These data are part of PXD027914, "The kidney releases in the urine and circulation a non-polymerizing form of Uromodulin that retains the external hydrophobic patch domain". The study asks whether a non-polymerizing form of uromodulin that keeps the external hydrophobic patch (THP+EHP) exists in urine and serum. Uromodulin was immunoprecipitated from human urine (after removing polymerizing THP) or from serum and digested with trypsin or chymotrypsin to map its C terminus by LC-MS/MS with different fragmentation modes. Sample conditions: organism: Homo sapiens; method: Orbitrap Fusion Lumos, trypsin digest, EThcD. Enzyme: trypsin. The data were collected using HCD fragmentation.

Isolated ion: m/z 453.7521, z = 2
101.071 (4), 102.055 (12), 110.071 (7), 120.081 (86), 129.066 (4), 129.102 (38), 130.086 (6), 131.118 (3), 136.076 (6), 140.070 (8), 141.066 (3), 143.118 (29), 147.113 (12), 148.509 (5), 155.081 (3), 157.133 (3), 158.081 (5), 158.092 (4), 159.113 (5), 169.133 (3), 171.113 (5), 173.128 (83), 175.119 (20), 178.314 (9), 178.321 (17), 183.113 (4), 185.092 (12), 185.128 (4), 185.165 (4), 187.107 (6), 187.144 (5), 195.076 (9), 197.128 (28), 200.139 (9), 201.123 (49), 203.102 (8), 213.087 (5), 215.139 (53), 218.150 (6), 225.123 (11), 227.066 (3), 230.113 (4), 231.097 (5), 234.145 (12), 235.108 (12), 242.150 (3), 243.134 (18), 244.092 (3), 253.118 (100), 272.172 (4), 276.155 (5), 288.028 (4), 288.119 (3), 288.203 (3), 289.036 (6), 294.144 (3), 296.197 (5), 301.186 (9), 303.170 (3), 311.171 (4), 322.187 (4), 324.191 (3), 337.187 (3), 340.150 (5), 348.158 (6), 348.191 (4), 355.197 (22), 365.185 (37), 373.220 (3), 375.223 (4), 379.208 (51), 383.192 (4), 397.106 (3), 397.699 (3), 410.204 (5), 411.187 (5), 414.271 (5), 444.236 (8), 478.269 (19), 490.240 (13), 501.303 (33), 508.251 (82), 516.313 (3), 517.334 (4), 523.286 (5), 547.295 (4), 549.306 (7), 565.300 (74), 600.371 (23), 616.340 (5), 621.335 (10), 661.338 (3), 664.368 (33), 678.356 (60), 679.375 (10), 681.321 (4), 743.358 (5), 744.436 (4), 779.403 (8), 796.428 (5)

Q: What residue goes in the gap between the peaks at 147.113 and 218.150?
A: Difference 71.037, in line with alanine (A) (residue mass 71.037).

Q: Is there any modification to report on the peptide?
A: Yes. Reportable: oxidation on M6.

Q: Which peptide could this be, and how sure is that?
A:
1. ELVSIM(ox)AK | 99%

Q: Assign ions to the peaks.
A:
ion	m/z
y(1)	147.113
y(2)	218.150
y(3)	365.185
y(4)	478.269
y(5)	565.300
y(6)	664.368
b(2)	243.134
y(1)-H2O	129.102
y(1)-NH3	130.086
y(2)-H2O	200.139
y(2)-NH3	201.123
y(3)-CH4SO	301.186
y(3)-NH3	348.158
y(4)-CH4SO	414.271
y(5)-CH4SO	501.303
y(5)-H2O	547.295
y(6)-CH4SO	600.371
b(2)-H2O	225.123
b(3)-H2O	324.191
a(1)	102.055
a(2)	215.139
Probably mixed in: ETGIEGFR, charge 2, m/z 454.73; its peaks: y(1) 175.119, b(2) 231.097, b(3) 288.119, y(2) 322.187, y(3) 379.208, y(4) 508.251, y(5) 621.335, y(6) 678.356, y(7) 779.403